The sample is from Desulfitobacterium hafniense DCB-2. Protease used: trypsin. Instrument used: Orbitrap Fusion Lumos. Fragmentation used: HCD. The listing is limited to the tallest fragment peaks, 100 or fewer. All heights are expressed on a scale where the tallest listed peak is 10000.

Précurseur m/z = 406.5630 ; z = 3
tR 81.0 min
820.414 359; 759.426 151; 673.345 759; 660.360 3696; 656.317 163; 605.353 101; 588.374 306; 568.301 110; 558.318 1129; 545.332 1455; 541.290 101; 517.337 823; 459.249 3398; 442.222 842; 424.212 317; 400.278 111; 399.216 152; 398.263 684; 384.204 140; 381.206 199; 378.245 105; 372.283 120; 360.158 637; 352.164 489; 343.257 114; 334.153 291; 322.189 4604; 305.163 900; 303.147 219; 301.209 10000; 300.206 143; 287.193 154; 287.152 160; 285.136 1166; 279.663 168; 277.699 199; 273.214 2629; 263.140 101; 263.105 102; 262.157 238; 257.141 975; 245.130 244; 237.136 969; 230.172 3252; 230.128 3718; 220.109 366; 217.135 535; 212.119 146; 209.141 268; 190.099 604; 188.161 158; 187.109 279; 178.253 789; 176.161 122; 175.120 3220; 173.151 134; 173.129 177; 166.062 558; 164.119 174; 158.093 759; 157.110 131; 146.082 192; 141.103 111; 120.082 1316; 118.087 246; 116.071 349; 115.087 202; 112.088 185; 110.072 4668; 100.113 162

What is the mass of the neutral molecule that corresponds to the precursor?
That works out to 1216.667 Da: (m/z − 1.00728) × 3.

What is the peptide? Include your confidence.
[+229.1629]-APFDVHFR
Probability: 99%
Could also be: none

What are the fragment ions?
[(175.120, "y1"), (322.189, "y2"), (459.249, "y3"), (230.128, "y3²⁺"), (558.318, "y4"), (279.663, "y4²⁺"), (673.345, "y5"), (820.414, "y6"), (301.209, "b1"), (398.263, "b2"), (545.332, "b3"), (660.360, "b4"), (759.426, "b5"), (157.110, "y1-H2O"), (158.093, "y1-NH3"), (305.163, "y2-NH3"), (442.222, "y3-NH3"), (541.290, "y4-NH3"), (656.317, "y5-NH3"), (273.214, "a1"), (517.337, "a3"), (209.141, "internal-VH-CO"), (217.135, "internal-PF-CO"), (237.136, "internal-VH"), (245.130, "internal-PF"), (257.141, "internal-HF-CO"), (263.105, "internal-FD"), (285.136, "internal-HF"), (352.164, "internal-DVH"), (360.158, "internal-PFD"), (384.204, "internal-VHF"), (110.072, "imm. H"), (112.088, "imm. R-NH3"), (120.082, "imm. F"), (230.172, "cleaved tag")]

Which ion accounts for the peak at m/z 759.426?
m/z 759.426 is identified as b5, representing the first 5 residues (APFDV), charge 1+.

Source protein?
Prevent-host-death family protein (Dhaf_4056, B8FT50), residues 136 to 143.